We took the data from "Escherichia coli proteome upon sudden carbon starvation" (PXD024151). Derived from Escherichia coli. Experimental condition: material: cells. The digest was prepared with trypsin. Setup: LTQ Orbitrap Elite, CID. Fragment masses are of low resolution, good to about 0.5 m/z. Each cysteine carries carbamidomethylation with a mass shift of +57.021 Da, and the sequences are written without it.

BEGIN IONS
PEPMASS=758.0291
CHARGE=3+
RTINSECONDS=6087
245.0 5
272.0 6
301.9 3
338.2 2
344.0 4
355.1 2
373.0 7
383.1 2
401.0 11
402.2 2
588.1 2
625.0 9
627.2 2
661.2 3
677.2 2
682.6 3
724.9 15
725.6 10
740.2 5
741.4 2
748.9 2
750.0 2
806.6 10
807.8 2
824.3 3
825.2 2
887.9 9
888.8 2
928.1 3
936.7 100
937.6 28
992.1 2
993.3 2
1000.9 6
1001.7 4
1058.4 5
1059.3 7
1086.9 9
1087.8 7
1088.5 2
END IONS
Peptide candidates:
#1 VGDEPYYPVNDNKNMELFK (90%)
PTMs: none
Chemical formula: C102H150N24O33S
Precursor error: +6.0 ppm
Bond coverage: 7 of 18
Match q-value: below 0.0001
Protein match: UDP-galactopyranose mutase (glf, P37747)
Neutral mass: 2271.065 Da
Residues the ladder does not order: P8-K19
Labelled peaks: 272.0: b_3, 373.0: a_4, 383.1: b_4-18, 401.0: b_4, 402.2: b_4+i, 625.0: b_11(2+) or y_15(3+), 661.2: b_6, 724.9: y_12(2+), 806.6: y_13(2+), 824.3: b_7, 825.2: b_7+i, 887.9: y_14(2+), 936.7: y_15(2+), 1000.9: y_16(2+), 1058.4: y_17(2+), 1086.9: y_18(2+)